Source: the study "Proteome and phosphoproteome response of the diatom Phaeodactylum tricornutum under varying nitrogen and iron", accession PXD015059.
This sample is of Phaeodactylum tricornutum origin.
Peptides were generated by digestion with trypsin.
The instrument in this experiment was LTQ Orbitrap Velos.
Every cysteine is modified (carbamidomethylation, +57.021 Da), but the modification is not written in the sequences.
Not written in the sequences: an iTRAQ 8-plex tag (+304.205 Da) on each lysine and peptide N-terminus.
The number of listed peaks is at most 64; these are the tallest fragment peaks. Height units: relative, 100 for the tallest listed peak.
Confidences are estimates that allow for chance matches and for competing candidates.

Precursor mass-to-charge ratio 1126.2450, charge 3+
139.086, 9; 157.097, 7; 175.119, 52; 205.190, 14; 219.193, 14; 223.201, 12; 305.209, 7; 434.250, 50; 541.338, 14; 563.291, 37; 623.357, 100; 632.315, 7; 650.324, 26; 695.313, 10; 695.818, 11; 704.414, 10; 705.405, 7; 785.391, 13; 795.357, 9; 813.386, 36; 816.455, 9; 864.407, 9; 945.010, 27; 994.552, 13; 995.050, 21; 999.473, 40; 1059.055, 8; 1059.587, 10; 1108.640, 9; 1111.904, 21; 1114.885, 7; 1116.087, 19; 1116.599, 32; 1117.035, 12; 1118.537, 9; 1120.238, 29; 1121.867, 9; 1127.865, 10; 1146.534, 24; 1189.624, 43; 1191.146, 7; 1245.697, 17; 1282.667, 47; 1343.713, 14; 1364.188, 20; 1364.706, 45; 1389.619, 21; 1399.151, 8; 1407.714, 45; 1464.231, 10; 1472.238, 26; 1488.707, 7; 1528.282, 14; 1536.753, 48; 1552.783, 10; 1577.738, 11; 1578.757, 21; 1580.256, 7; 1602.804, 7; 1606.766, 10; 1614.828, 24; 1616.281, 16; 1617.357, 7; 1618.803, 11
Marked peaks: 157.097 -> internal VG; 175.119 -> y1; 305.209 -> intact tag; 434.250 -> b1; 541.338 -> y5; 563.291 -> b2; 623.357 -> y11++; 632.315 -> b3-H2O; 650.324 -> b3; 704.414 -> y6; 785.391 -> a4; 813.386 -> b4; 816.455 -> y15++; 945.010 -> y18++; 994.552 -> y19++; 995.050 -> y19++ 13C; 999.473 -> b5; 1059.055 -> y20++; 1116.087 -> y21++; 1118.537 -> a6; 1120.238 -> p-H2O+++; 1146.534 -> b6; 1189.624 -> y22++; 1245.697 -> y11; 1282.667 -> y23++; 1343.713 -> y12-NH3; 1364.188 -> y24++; 1389.619 -> b8; 1407.714 -> y25++; 1472.238 -> y26++; 1488.707 -> b9; 1614.828 -> y15-NH3
Assignment: EESYWFNEVGTVATVDQSGIRYPAVVR (99%)
Elemental formula: C145[13C]7H230N39[15N]O47
Bond coverage: 14 of 26
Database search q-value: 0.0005
Protein's organism: Phaeodactylum tricornutum